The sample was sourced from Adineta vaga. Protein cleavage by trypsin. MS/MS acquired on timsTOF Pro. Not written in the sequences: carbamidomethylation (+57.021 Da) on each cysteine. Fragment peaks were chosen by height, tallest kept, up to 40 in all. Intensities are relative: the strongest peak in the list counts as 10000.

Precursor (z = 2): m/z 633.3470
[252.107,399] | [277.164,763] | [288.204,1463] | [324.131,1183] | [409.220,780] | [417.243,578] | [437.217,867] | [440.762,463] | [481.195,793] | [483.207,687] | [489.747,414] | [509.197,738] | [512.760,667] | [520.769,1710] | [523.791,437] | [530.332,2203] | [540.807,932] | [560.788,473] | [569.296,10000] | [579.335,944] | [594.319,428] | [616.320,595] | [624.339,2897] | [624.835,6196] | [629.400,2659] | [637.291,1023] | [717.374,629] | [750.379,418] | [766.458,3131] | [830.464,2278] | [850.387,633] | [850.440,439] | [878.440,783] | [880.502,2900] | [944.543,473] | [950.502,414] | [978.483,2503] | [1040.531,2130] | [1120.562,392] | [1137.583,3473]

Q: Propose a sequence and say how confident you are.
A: KPCNHVLEIR
Confidence: 0.99
Competing matches: none

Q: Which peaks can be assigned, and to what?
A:
569.296 → y9++
624.835 → precursor-NH3++
1137.583 → y9+
766.458 → y6+
880.502 → y7+
624.339 → precursor-H2O++
629.400 → y5+
978.483 → b8+
530.332 → y4+
1040.531 → y8+
520.769 → y8++
288.204 → y2+
637.291 → b5+
509.197 → internal-PCNH
483.207 → b4-NH3+
417.243 → y3+
560.788 → y9-NH3++
440.762 → y7++
489.747 → b8++
252.107 → internal-NH
1120.562 → y9-NH3+

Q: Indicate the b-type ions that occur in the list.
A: b5 and b8.

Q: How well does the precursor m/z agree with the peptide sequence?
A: Compared with the calculated m/z (633.3428), the error amounts to +6.6 ppm.

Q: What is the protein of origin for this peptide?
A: Glutamate dehydrogenase (EDS130_LOCUS7453, A0A813WL25, Adineta ricciae), residues 87 to 96; it is shared, with other genes numbering 11.

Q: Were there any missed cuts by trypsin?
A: No missed cleavages.